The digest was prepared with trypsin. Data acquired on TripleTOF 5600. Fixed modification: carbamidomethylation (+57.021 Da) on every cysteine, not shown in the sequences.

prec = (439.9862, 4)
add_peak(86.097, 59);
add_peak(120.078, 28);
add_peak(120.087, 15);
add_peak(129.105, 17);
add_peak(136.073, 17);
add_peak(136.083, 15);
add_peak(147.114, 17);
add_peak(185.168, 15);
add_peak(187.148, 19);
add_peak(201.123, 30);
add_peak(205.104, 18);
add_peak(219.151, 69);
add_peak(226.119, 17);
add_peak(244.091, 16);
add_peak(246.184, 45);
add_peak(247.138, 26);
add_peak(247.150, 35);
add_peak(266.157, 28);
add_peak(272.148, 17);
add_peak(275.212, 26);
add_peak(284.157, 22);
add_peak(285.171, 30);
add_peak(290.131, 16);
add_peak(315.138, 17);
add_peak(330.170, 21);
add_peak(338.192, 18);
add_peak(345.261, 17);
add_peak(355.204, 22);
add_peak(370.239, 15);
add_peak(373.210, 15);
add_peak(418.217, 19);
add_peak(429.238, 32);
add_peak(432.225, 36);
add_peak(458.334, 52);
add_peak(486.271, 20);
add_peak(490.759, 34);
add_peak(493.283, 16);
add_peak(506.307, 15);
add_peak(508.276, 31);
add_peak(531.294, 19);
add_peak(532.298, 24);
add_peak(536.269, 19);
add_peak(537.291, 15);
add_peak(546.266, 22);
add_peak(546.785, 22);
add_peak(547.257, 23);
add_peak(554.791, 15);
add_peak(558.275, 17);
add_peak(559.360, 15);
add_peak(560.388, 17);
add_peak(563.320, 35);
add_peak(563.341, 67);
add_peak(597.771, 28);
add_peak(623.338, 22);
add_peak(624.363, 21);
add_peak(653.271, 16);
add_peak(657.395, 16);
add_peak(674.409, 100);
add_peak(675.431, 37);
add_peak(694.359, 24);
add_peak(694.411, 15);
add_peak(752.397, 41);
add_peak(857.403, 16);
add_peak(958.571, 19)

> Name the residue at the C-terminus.
Lysine, symbol K.

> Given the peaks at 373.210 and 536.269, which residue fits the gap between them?
A gap of 163.059 fits tyrosine (Y), residue mass 163.063.

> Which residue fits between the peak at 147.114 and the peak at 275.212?
For a gap of 128.098, the match is lysine (K), with residue mass 128.095.

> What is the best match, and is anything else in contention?
  ITSAYLQDIENAYKK (prob. 98%)

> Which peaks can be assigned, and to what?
[(147.114, "y1"), (275.212, "y2"), (752.397, "y6"), (490.759, "y8²⁺"), (554.791, "y9²⁺"), (373.210, "b4"), (536.269, "b5"), (187.148, "a2"), (508.276, "a5"), (86.097, "imm. L/I")]

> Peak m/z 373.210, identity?
m/z 373.210 is assigned as b4, that is, the first 4 residues (ITSA), charge 1+.

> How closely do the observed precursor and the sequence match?
Since the calculated m/z is 439.9834, the error works out to +6.5 ppm.